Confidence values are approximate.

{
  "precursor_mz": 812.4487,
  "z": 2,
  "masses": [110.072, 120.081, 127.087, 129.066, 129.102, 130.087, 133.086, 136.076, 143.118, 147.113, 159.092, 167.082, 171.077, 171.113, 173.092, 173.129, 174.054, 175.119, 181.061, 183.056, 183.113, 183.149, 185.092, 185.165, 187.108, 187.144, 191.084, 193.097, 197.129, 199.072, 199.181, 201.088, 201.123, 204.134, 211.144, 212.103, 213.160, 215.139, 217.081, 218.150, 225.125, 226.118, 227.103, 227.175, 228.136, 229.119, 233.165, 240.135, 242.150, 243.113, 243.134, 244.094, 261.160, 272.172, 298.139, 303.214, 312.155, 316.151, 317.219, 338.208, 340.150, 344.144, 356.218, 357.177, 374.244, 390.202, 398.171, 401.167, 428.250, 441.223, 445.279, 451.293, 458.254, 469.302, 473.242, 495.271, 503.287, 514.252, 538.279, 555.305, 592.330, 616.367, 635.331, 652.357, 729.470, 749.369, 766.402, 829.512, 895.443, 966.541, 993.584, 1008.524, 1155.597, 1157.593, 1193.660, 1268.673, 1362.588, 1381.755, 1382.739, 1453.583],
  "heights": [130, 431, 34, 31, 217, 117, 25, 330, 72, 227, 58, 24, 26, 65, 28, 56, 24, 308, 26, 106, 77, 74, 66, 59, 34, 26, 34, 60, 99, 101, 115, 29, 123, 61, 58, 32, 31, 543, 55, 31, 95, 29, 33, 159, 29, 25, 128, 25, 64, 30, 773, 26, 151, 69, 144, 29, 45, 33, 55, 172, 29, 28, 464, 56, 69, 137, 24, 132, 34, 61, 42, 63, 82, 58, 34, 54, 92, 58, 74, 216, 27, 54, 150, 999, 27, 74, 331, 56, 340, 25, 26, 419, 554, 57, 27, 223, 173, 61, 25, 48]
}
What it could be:
* EILLFLENPPPWR, probability 99%
Formula: C79H118N18O19
Theoretical neutral mass: 1622.8821 Da
Share of listed intensity explained: 65%
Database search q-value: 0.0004
Ions assigned:
- y1, 175.12
- y3, 458.25
- y4, 555.31
- y5, 652.36
- y6, 766.40
- y7, 895.44
- y8, 1008.52
- y9, 1155.60
- y10, 1268.67
- y11, 1381.76
- b2, 243.13
- b3, 356.22
- b4, 469.30
- b5, 616.37
- y3-NH3, 441.22
- y4-NH3, 538.28
- y5-NH3, 635.33
- y6-NH3, 749.37
- b2-H2O, 225.13
- b3-H2O, 338.21
- b4-H2O, 451.29
- a2, 215.14
- internal IL-CO, 199.18
- internal NP, 212.10
- internal IL, 227.18
- internal LF-CO, 233.17
- internal EN, 244.09
- internal LF, 261.16
- internal LEN, 357.18
- internal LLF, 374.24
- internal FLE, 390.20
- internal LFLE, 503.29
- imm F, 120.08
- imm W, 159.09

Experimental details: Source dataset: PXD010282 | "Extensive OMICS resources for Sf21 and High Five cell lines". Species listed for the study: Spodoptera frugiperda and Trichoplusia ni. The sample: strain: Sf21; material: cells; extract: tryptic peptides, high pH reversed-phase prefractionated; method: MaxQuant Andromeda peak list, HCD FTMS. Digestion: trypsin. These are deconvoluted peaks, so an ion of higher charge, the precursor included, can appear at its 1+ m/z.